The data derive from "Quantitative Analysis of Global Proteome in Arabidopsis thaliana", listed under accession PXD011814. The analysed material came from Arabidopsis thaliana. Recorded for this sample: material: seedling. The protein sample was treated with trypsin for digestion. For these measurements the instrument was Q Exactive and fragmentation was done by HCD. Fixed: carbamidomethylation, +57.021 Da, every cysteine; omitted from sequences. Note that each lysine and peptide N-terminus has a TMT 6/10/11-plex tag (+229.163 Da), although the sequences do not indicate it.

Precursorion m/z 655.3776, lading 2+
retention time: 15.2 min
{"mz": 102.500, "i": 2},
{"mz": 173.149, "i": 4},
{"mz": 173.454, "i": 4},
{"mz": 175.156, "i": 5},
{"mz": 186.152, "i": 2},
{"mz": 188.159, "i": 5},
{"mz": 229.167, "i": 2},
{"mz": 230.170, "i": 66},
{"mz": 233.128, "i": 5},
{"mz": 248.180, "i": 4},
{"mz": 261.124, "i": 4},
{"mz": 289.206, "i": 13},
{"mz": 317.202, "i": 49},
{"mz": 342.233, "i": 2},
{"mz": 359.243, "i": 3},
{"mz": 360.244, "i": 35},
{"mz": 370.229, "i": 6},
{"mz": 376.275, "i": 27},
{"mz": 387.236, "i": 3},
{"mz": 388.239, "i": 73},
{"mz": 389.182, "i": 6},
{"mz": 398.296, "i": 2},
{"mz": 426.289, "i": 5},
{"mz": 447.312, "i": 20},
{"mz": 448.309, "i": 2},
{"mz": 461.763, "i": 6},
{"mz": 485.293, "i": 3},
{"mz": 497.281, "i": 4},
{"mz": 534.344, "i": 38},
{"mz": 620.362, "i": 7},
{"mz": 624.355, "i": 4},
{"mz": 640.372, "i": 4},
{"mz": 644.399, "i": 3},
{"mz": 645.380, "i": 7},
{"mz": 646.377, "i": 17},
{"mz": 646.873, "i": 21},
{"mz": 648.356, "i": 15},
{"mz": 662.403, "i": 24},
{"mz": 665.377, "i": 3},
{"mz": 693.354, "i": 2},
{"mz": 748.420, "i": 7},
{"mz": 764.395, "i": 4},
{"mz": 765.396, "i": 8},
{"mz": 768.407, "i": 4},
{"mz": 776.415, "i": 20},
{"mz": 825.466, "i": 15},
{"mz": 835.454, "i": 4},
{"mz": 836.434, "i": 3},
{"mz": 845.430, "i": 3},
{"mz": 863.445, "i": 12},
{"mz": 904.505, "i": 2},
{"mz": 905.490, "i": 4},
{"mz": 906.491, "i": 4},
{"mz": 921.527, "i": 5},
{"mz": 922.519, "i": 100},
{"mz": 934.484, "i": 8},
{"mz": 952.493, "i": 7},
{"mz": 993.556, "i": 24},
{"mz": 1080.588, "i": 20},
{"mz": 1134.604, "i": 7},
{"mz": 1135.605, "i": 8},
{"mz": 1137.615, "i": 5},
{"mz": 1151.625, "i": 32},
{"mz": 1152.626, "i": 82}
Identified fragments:
376.275 → y1
447.312 → y2
534.344 → y3
662.403 → y4
825.466 → y5
922.519 → y6
461.763 → y6(2+)
993.556 → y7
497.281 → y7(2+)
317.202 → b1
388.239 → b2
485.293 → b3
648.356 → b4
776.415 → b5
863.445 → b6
934.484 → b7
645.380 → y4-17
904.505 → y6-18
905.490 → y6-17
370.229 → b2-18
845.430 → b6-18
289.206 → a1
360.244 → a2
620.362 → a4
748.420 → a5
835.454 → a6
906.491 → a7
646.377 → parent-18(2+)
233.128 → int PY-28
261.124 → int PY
389.182 → int PYQ
230.170 → intact tag
646.873 → parent-18(2+)+i
Top hit: SAPYQSAK - 99%
Modified residues: only the fixed ones; Share of listed intensity explained: 72%; Bonds covered: 7 of 7; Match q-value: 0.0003; Order taken from the database: none